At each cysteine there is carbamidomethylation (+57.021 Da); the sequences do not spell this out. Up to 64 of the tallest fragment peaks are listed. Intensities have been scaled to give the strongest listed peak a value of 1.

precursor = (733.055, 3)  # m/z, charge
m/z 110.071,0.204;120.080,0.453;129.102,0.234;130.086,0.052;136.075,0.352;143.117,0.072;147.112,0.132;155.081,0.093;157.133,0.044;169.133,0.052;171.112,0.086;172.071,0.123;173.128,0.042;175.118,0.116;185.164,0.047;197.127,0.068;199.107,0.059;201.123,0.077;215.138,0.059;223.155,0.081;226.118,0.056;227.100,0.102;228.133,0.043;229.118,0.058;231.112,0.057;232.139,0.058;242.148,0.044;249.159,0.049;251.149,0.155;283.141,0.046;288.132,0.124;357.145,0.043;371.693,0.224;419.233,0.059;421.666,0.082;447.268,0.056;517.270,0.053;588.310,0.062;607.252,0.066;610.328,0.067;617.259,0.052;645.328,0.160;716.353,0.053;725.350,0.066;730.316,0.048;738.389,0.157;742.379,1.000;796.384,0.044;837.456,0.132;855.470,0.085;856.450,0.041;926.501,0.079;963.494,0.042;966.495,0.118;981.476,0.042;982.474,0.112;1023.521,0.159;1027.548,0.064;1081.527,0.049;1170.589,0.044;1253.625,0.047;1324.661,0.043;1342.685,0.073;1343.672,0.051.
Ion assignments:
  742.38 y8+
  120.08 imm F
  136.08 imm Y
  371.69 y8++
  110.07 imm H
  645.33 y7+
  1023.52 b9+
  738.39 b6+
  251.15 b2+
  837.46 b7+
  966.50 b8+
  175.12 y1+
  155.08 int PG
  855.47 y9+
  223.16 a2+
  926.50 y10+
  201.12 int VE-CO
  197.13 int PV
  610.33 b5+
  725.35 y8-NH3+
  1027.55 y11+
  588.31 y6+
  419.23 b7++
  232.14 y2+
  229.12 int VE
  226.12 int PGA
  447.27 b4+
  517.27 y5+
  716.35 int PVYQVE
  169.13 int PV-CO
  1253.63 b11-H2O+
  283.14 int PGAG
  1170.59 b10+
  228.13 int QV
  1324.66 b12-H2O+
Top candidate: HLPVYQVEGFTAIPGAGVEGR (high)
Intensity explained: 69%
Order not shown by the fragments: H1-L2, P3-V4, G17-E19

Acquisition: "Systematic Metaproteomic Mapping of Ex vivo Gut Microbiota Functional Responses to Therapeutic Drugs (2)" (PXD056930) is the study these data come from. Sample conditions: organism: human gut metagenome; material: feces (ex vivo cultured gut microbiota). Proteins were subjected to digestion with trypsin. Acquisition details: instrument Orbitrap Exploris 480, fragmentation HCD.